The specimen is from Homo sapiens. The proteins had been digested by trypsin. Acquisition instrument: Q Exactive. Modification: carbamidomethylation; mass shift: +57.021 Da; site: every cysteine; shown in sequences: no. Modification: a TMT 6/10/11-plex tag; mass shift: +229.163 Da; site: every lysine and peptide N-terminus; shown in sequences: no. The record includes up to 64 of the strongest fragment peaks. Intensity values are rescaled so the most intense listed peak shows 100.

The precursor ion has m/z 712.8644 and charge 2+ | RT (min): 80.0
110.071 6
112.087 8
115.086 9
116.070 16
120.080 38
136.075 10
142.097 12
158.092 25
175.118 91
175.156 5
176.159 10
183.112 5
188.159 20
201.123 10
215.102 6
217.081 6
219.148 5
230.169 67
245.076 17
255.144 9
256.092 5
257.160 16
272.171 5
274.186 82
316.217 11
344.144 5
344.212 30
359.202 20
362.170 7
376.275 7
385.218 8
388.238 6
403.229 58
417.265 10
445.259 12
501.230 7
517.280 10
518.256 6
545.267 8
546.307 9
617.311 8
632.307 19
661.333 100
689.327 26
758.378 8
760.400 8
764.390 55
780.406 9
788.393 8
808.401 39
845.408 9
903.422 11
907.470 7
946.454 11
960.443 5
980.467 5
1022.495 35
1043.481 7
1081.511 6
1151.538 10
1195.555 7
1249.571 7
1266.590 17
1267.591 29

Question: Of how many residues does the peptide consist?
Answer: 10 residues long.

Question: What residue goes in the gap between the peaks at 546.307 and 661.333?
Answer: That is a gap of 115.026, so it matches aspartate (D) (residue mass 115.027).

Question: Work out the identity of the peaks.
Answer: 175.118 is y1 | 274.186 is y2 | 403.229 is y3 | 518.256 is y4 | 764.390 is y6 | 980.467 is y8 | 1081.511 is y9 | 344.212 is b1 | 445.259 is b2 | 546.307 is b3 | 661.333 is b4 | 808.401 is b5 | 907.470 is b6 | 1022.495 is b7 | 1151.538 is b8 | 158.092 is y1-NH3 | 257.160 is y2-NH3 | 385.218 is y3-H2O | 501.230 is y4-NH3 | 316.217 is a1 | 417.265 is a2 | 780.406 is a5 | 215.102 is internal VD | 217.081 is internal TD | 245.076 is internal DE | 344.144 is internal VDE | 362.170 is internal DFV | 112.087 is imm. R-NH3 | 120.080 is imm. F | 230.169 is cleaved tag

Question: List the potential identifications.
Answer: NTTDFVDEVR (high, 99%)

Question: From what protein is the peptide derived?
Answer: Ribonuclease P protein subunit p38 (RPP38, P78345), residues 185 to 194.

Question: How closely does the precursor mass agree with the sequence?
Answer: Against the calculated m/z of 712.8646, the error is -0.3 ppm.

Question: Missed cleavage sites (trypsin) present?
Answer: None present.